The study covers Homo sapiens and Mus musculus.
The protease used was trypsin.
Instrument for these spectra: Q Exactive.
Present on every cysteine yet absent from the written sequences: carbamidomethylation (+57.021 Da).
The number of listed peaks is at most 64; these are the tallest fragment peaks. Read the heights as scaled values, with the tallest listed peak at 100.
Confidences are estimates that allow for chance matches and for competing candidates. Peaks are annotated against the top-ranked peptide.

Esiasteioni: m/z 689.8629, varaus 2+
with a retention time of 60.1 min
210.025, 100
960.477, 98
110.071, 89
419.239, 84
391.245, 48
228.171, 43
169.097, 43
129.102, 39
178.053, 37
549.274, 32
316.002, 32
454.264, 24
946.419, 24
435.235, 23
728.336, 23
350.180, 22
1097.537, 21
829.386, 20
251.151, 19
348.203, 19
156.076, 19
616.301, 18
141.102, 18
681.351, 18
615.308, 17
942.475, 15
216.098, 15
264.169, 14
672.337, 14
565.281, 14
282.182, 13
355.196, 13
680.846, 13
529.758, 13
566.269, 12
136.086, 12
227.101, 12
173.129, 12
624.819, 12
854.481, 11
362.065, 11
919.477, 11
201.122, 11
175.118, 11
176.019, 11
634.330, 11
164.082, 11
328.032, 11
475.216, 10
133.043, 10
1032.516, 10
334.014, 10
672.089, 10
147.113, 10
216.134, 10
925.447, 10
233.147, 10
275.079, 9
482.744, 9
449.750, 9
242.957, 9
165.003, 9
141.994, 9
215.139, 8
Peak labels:
233.15  y2+
960.48  y8+
1097.54  y9+
549.27  y9++
169.10  b2+
282.18  b3+
419.24  b4+
1032.52  b9+
215.14  y2-H2O+
942.48  y8-H2O+
264.17  b3-H2O+
854.48  b8-H2O+
565.28  b10-NH3++
615.31  b11-H2O++
141.10  a2+
391.25  a4+
680.85  precursor-H2O++
681.35  precursor-NH3++
348.20  internal PLH
355.20  internal PEK
454.26  internal PEKV
728.34  internal PEKVCN
110.07  imm H
133.04  imm C(cam)
Peptide matches:
  APLHPEKVCNTI	90%
PTMs: only the fixed ones
Elemental formula: C60H99N17O18S
Calculated monoisotopic mass: 1377.7075 Da
Mass error: +2.7 ppm
Taxon: Homo sapiens
Neutral mass: 1377.711 Da
Order not shown by the fragments: A1-P2, P5-C9, T11-I12